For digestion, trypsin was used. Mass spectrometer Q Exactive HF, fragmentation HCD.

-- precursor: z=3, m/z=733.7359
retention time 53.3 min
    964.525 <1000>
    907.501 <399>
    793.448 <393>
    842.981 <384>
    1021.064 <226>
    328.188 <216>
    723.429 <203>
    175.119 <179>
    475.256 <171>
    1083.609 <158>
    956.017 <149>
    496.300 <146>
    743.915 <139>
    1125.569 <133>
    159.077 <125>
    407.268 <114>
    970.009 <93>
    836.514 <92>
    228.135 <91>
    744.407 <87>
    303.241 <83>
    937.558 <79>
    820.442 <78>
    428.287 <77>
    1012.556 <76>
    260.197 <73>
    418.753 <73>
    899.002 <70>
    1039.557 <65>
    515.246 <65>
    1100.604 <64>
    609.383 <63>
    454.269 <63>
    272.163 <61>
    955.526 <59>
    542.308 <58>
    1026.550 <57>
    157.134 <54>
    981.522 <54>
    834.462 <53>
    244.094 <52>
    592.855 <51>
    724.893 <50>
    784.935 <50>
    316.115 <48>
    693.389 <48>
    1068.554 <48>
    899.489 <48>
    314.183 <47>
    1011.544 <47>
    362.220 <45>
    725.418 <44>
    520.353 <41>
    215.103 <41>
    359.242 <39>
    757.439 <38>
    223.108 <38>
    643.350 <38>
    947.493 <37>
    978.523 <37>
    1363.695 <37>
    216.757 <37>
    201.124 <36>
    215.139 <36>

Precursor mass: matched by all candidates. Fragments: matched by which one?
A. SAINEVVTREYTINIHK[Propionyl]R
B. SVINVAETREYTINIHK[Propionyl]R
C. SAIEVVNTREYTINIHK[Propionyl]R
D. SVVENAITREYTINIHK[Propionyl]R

Which one? A, SAINEVVTREYTINIHK[Propionyl]R. Matched b and y ion counts: 20 for A, 13 for B, 17 for C and 13 for D.

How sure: 90%
Ion assignments: {"159.077": "b2", "175.119": "y1", "201.124": "int VT", "215.139": "int TI", "228.135": "int IN", "244.094": "int NE", "272.163": "b3", "328.188": "int EVV", "359.242": "y2", "362.220": "y5 2+", "418.753": "y6 2+", "496.300": "y3", "515.246": "b5", "542.308": "y8-NH3 2+", "609.383": "y4", "643.350": "y15 3+", "693.389": "y10 2+", "723.429": "y5", "743.915": "y11 2+", "784.935": "y12-NH3 2+", "793.448": "y12 2+", "834.462": "y13-NH3 2+", "836.514": "y6", "842.981": "y13 2+", "899.002": "y14-NH3 2+", "907.501": "y14 2+", "937.558": "y7", "955.526": "y15-H2O 2+", "956.017": "y15-NH3 2+", "964.525": "y15 2+", "1012.556": "y16-NH3 2+", "1021.064": "y16 2+", "1083.609": "y8-NH3", "1363.695": "b12"}